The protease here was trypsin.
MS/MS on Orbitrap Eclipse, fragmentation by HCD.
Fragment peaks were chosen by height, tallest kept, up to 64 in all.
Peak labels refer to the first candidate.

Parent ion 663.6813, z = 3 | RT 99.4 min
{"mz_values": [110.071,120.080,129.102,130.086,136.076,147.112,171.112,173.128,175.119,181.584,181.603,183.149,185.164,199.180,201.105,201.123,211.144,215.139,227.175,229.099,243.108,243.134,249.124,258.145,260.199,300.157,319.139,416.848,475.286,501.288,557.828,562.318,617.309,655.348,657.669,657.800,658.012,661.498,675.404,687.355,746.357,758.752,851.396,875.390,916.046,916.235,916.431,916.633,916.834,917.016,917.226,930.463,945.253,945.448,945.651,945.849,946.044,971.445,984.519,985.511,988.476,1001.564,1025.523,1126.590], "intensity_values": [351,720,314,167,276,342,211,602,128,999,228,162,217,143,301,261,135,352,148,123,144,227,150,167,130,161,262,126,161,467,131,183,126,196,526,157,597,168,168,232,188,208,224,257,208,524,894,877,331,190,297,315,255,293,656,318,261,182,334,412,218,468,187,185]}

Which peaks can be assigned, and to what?
m/z 147.112: y1
m/z 475.286: y4
m/z 562.318: y5
m/z 675.404: y6
m/z 1001.564: y9
m/z 501.288: y9 2+
m/z 557.828: y10 2+
m/z 617.309: b5
m/z 746.357: b6
m/z 875.390: b7
m/z 988.476: b8
m/z 129.102: y1-H2O
m/z 130.086: y1-NH3
m/z 258.145: y2-NH3
m/z 984.519: y9-NH3
m/z 971.445: b8-NH3
m/z 657.669: parent-H2O 3+
m/z 658.012: parent-NH3 3+
m/z 120.080: F immonium

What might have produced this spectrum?
FNNQIEELPTQISSLQK
Certainty: 99%
Other candidates: nothing close

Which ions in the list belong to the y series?
y1, y4, y5, y6, y9 and y10.

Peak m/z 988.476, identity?
The peak at m/z 988.476 is assigned to b8, which represents the first 8 residues (FNNQIEEL), charge 1+.